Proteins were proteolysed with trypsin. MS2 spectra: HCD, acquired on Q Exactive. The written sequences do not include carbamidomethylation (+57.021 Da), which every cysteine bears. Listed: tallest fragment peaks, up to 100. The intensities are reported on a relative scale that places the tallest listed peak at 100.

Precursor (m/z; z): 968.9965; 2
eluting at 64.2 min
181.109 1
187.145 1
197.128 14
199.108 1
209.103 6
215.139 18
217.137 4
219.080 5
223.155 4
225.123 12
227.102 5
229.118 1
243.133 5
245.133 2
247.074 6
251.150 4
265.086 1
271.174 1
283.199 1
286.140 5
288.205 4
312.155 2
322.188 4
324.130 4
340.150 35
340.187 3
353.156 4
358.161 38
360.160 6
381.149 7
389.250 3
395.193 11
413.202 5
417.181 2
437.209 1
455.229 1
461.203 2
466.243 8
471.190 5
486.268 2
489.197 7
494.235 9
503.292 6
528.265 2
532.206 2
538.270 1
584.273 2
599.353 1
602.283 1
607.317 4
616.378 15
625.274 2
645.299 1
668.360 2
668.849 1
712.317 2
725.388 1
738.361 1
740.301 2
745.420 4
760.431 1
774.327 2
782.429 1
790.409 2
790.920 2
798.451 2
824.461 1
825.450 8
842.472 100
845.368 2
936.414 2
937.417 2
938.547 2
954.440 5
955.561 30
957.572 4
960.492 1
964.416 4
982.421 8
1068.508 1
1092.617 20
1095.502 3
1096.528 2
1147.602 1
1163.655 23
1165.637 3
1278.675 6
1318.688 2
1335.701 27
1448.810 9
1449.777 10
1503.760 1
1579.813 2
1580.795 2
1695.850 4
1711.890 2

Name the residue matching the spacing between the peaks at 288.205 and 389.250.
The gap equals 101.045 and corresponds to threonine (T), which has a residue mass of 101.048.

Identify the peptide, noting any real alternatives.
EIDMLGDAHLPELNTLR
Conf.: 0.99
Alternatives: none

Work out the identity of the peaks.
181.109 = internal AH-CO, 199.108 = internal PE-CO, 209.103 = internal AH, 215.139 = a2, 217.137 = internal ML-CO, 219.080 = internal DM-CO, 223.155 = internal HL-CO, 225.123 = b2-H2O, 227.102 = internal PE, 229.118 = internal ID, 243.133 = b2, 245.133 = internal ML, 247.074 = internal DM, 251.150 = internal HL, 271.174 = y2-NH3, 286.140 = internal LGD, 288.205 = y2, 322.188 = internal AHL, 324.130 = internal DAH, 340.150 = b3-H2O, 340.187 = internal LPE, 358.161 = b3, 360.160 = internal IDM, 381.149 = internal GDAH, 389.250 = y3, 417.181 = internal DMLG, 461.203 = a4, 471.190 = b4-H2O, 486.268 = y4-NH3, 489.197 = b4, 503.292 = y4, 584.273 = b5-H2O, 599.353 = y5-NH3, 602.283 = b5, 616.378 = y5, 668.360 = y12²⁺, 745.420 = y6, 774.327 = b7, 790.409 = y14²⁺, 824.461 = y7-H2O, 825.450 = y7-NH3, 842.472 = y7, 845.368 = b8, 954.440 = a9, 955.561 = y8, 960.492 = p-NH3²⁺, 964.416 = b9-H2O, 982.421 = b9, 1092.617 = y9, 1095.502 = b10, 1163.655 = y10, 1278.675 = y11, 1318.688 = y12-NH3, 1335.701 = y12, 1579.813 = y14

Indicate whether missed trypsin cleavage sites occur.
Zero.

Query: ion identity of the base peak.
m/z 842.472 represents y7, namely the last 7 residues (PELNTLR), charge 1+.

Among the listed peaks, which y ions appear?
y2, y3, y4, y5, y6, y7, y8, y9, y10, y11, y12 and y14.

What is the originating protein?
Uncharacterized protein (LMXM_13_0850, E9APA9), residues 490 to 506.